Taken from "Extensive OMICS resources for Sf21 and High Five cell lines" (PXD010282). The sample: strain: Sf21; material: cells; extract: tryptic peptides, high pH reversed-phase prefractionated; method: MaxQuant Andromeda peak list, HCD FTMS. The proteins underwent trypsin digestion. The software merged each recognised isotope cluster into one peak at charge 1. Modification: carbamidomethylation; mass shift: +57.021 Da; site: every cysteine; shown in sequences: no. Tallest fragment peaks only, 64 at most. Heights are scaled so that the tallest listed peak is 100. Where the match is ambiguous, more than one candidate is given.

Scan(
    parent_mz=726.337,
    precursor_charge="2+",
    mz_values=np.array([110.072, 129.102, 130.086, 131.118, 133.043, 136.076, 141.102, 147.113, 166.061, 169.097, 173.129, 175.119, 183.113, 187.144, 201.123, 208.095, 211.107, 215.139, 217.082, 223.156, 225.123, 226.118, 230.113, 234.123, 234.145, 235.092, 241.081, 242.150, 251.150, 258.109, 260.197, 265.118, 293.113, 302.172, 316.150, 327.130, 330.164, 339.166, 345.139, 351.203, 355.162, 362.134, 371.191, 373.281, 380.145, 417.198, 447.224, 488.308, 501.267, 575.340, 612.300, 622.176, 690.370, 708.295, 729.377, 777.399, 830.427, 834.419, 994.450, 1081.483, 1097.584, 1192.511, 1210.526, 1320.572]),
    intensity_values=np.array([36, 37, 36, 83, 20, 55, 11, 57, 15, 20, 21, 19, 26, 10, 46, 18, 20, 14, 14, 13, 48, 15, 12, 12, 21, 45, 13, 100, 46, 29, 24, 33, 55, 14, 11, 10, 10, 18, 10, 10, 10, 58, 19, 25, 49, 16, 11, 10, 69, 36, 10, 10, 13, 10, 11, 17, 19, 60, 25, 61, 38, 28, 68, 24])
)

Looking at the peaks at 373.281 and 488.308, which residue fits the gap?
Spacing 115.027 -> aspartate (D), residue mass 115.027.

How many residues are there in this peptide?
Residue count: 13.

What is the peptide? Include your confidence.
IQESCGSDSDLIK (prob. 0.99)

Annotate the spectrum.
129.102 = y(1)-H2O, 130.086 = y(1)-NH3, 133.043 = imm C(cam), 147.113 = y(1), 225.123 = b(2)-NH3, 242.150 = b(2), 260.197 = y(2), 316.150 = internal-SDL, 327.130 = internal-QES-H2O, 345.139 = internal-QES, 371.191 = b(3), 373.281 = y(3), 488.308 = y(4), 575.340 = y(5), 690.370 = y(6), 777.399 = y(7), 834.419 = y(8), 994.450 = y(9), 1081.483 = y(10), 1192.511 = y(11)-H2O, 1210.526 = y(11), 1320.572 = y(12)-H2O